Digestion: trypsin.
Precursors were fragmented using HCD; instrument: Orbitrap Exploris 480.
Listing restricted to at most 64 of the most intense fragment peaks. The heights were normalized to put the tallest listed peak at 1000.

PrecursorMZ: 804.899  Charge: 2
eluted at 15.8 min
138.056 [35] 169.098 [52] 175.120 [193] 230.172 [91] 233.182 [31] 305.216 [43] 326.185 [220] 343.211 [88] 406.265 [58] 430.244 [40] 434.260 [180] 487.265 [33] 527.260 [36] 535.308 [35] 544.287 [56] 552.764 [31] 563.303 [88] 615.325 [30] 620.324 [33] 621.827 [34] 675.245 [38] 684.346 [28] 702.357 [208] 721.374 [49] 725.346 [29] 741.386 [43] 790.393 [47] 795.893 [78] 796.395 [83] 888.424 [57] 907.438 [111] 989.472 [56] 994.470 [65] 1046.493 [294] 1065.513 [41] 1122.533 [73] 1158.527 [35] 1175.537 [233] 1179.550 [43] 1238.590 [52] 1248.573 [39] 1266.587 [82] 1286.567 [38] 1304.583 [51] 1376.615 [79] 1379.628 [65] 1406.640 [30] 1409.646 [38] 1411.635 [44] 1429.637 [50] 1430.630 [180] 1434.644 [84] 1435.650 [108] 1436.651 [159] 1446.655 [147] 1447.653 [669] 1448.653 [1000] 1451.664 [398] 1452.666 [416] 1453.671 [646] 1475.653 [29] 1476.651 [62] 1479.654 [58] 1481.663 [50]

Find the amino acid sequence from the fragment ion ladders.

The precursor at m/z 804.899 with charge 2+ has a neutral mass of 1607.783 Da.

Reading from the C-terminal end, the y series starts at water plus a proton (19.018):
y1 175.120: +156.102 = R
y3 343.211: +168.091 = a gap consistent with A + P
y4 430.244: +87.033 = S
y5 487.265: +57.021 = G
y6 544.287: +57.022 = G
y7 615.325: +71.038 = A
y8 702.357: +87.032 = S
y? 888.424: +186.067 = a gap consistent with W, or A + D, or E + G
y? 989.472: +101.048 = T
y? 1046.493: +57.021 = G
y? 1175.537: +129.044 = E
MH+ exceeds the last y ion by 433.25, corresponding to E with the terminal +304.21

Starting from a proton (1.007), the b series reads from the N-terminus:
b1 434.260: +433.253 = E with the terminal +304.21
b2 563.303: +129.043 = E
b3 620.324: +57.021 = G
b4 721.374: +101.050 = T
b? 907.438: +186.064 = a gap consistent with W, or A + D, or E + G
b? 994.470: +87.032 = S
b? 1065.513: +71.043 = A
b? 1122.533: +57.020 = G
b? 1179.550: +57.017 = G
b? 1266.587: +87.037 = S
Interval from the last b ion to the full peptide (MH+ less H2O): 324.19 = an unread stretch

These steps get as far as [+304.2071]-EEGT<186.064>SAGGS<168.091>R, leaving the gaps open.

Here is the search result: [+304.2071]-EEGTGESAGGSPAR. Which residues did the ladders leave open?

GE accounts for the 186.064 gap (calc. 186.064).
PA accounts for the 168.091 gap (calc. 168.090).
The whole peptide comes to 1607.771 Da, against 1607.783 measured.

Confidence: 99%
Peak assignments: 175.120 y(1) | 305.216 intact tag | 326.185 y(3)-NH3 | 343.211 y(3) | 406.265 a(1) | 430.244 y(4) | 434.260 b(1) | 487.265 y(5) | 527.260 y(6)-NH3 | 535.308 a(2) | 544.287 y(6) | 563.303 b(2) | 615.325 y(7) | 620.324 b(3) | 684.346 y(8)-H2O | 702.357 y(8) | 721.374 b(4) | 795.893 p-H2O(2+) | 796.395 p-H2O(2+) 13C | 888.424 y(10) | 907.438 b(6) | 989.472 y(11) | 994.470 b(7) | 1046.493 y(12) | 1065.513 b(8) | 1122.533 b(9) | 1175.537 y(13) | 1179.550 b(10) | 1238.590 a(11) | 1248.573 b(11)-H2O | 1266.587 b(11)